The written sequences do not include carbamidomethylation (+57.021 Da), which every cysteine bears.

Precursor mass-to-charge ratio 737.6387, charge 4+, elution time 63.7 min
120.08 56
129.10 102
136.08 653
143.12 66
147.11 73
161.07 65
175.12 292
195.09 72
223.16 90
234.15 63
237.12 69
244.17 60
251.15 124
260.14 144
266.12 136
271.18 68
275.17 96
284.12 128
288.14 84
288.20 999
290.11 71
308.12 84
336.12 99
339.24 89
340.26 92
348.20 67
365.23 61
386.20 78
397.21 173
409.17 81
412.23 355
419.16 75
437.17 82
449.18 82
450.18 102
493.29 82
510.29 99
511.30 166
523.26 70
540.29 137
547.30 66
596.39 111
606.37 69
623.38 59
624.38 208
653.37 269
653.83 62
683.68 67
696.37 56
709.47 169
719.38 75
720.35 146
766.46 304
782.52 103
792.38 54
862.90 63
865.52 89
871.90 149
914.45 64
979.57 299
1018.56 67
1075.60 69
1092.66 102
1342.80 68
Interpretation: N(deam)GYTPLHQAAQQGHTHIINVLLQHGAK (confident)
Molecular formula: C130H203N41O38
Theoretical neutral mass: 2946.5213 Da
Precursor error: +1.5 ppm
Intensity explained: 43%
Cleavages seen: 14 of 26
Organism: Homo sapiens
What each peak is: {"y1-H2O+": 129.10, "imm Y": 136.08, "y1+": 147.11, "HGA internal": 266.12, "y3+": 275.17, "a3+": 308.12, "b3+": 336.12, "PLH internal": 348.20, "a4+": 409.17, "y4+": 412.23, "b4-H2O+": 419.16, "b4+": 437.17, "y5-NH3+": 523.26, "y5+": 540.29, "PLHQA internal": 547.30, "y6+": 653.37, "y7+": 766.46, "b16-H2O++": 862.90, "y8+": 865.52, "b16++": 871.90, "y9+": 979.57, "y19++": 1018.56, "y10+": 1092.66, "y12+": 1342.80}

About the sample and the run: Sampled organism(s): Homo sapiens. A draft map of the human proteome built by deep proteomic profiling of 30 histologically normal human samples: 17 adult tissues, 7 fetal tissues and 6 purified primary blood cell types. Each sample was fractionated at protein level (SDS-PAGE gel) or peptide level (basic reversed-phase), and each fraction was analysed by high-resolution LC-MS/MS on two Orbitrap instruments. Sample conditions: clinical group: histologically normal; time: fetal; material: brain; extract: basic reversed-phase peptide fractionation; method: basic reversed-phase fractionation, LTQ Orbitrap Elite; fraction: 15. Peptides were produced with trypsin as the protease. Fragmented using HCD.